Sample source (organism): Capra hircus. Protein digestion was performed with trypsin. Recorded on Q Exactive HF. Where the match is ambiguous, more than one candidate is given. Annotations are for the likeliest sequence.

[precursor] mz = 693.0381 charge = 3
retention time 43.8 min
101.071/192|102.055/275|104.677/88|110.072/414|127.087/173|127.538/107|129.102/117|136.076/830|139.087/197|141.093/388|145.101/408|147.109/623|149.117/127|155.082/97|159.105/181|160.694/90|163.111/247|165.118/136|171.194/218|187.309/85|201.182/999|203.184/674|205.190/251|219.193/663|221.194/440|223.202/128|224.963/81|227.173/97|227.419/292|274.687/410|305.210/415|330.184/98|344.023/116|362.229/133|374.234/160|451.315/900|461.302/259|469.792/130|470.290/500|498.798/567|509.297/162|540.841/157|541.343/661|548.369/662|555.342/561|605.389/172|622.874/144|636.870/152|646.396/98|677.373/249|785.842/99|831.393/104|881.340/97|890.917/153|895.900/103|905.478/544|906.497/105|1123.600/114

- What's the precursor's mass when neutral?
  The expression (m/z − 1.00728) × 3 evaluates to 2076.092 Da.

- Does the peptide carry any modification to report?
  Yes. Modification list: an iTRAQ 8-plex tag on the N-terminus and an iTRAQ 8-plex tag on K13.

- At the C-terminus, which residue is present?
  Lysine, K.

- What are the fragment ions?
  451.315 (y1 +K[+304.2054]), 548.369 (y2 +P), 274.687 (y2++), 362.229 (b1 +[+304.2054]-G), 461.302 (b2 +V), 677.373 (b4 +SE), 905.478 (b6 +LD), 1123.600 (b8 +FA), 101.071 (imm(Q)), 102.055 (imm(E)), 136.076 (imm(Y)), 305.210 (cleaved tag)

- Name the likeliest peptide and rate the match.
  [+304.2054]-GVSELDFAYQDPK[+304.2054] (very strong, 99%)